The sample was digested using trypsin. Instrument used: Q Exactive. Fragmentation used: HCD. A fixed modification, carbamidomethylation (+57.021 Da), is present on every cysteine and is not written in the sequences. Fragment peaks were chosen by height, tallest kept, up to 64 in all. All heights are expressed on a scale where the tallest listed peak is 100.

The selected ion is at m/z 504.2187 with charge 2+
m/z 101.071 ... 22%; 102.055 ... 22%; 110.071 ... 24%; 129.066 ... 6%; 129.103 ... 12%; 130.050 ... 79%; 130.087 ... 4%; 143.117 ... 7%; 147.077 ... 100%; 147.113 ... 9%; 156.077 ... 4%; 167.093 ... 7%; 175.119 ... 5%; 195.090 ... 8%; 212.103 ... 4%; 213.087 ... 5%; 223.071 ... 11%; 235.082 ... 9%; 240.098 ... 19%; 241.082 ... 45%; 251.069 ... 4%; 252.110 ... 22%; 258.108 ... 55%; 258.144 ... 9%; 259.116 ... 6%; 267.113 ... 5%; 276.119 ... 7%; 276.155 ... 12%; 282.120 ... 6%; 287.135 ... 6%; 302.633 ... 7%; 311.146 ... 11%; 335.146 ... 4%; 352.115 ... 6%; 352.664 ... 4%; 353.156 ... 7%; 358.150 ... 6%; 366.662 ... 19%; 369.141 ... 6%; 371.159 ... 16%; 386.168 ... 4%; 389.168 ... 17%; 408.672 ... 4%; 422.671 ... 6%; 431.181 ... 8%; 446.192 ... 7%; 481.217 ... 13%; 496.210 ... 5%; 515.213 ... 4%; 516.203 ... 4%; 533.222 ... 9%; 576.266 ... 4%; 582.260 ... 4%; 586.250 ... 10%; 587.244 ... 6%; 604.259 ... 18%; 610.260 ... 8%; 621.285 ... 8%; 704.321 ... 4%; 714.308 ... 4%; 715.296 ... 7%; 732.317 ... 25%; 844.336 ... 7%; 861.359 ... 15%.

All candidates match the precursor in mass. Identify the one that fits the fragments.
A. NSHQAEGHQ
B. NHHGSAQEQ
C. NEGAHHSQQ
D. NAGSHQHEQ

The peptide is NHHGSAQEQ (B). Count the b and y ions that match: 4 for A, 13 for B, 3 for C and 6 for D.

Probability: 99%
Fragment annotation: 101.071 = Q immonium, 102.055 = E immonium, 110.071 = H immonium, 129.066 = y1-H2O, 130.050 = y1-NH3, 147.077 = y1, 235.082 = b2-NH3, 252.110 = b2, 258.108 = y2-H2O, 267.113 = b5++, 276.119 = y2, 282.120 = internal HGS, 287.135 = internal SAQ, 302.633 = b6++, 353.156 = internal HGSA, 358.150 = b7-NH3++, 366.662 = b7++, 371.159 = b3-H2O, 386.168 = y3-H2O, 389.168 = b3, 422.671 = b8-NH3++, 431.181 = b8++, 446.192 = b4, 515.213 = b5-H2O, 533.222 = b5, 576.266 = a6, 586.250 = b6-H2O, 604.259 = b6, 704.321 = a7, 714.308 = b7-H2O, 715.296 = b7-NH3, 732.317 = b7, 844.336 = b8-NH3, 861.359 = b8